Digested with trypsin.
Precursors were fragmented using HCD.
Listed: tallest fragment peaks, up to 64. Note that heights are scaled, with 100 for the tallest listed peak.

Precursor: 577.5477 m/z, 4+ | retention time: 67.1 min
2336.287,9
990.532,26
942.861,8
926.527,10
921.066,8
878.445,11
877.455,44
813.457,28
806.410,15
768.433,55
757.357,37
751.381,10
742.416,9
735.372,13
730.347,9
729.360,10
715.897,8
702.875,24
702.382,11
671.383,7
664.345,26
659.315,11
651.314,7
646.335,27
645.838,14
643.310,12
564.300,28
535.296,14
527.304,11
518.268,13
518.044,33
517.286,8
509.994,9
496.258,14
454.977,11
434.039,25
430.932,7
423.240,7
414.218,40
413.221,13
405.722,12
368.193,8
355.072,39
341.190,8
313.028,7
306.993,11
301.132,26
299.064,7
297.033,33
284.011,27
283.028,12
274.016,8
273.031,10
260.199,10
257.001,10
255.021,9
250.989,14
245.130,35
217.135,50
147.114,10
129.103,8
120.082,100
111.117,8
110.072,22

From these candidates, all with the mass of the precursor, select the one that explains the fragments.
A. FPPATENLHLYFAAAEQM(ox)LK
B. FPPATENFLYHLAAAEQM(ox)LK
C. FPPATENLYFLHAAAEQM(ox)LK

B

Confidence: 98%
Matched peaks: [(110.072, "imm(H)"), (120.082, "imm(F)"), (129.103, "y1-18"), (147.114, "y1"), (217.135, "a2"), (245.130, "b2"), (260.199, "y2"), (301.132, "internal-YH"), (368.193, "y6^2"), (413.221, "b4"), (414.218, "internal-LYH"), (496.258, "b5-18"), (517.286, "y4-18"), (518.268, "y4-17"), (527.304, "internal-LYHL"), (535.296, "y4"), (564.300, "y10^2"), (643.310, "b6"), (645.838, "y11^2"), (646.335, "y5-18"), (659.315, "b11^2"), (664.345, "y5"), (702.382, "y12^2"), (729.360, "a7"), (735.372, "y6"), (742.416, "y7-64"), (751.381, "b13^2"), (757.357, "b7"), (806.410, "y7"), (813.457, "y8-64"), (877.455, "y8"), (878.445, "b16-17^2"), (990.532, "y9")]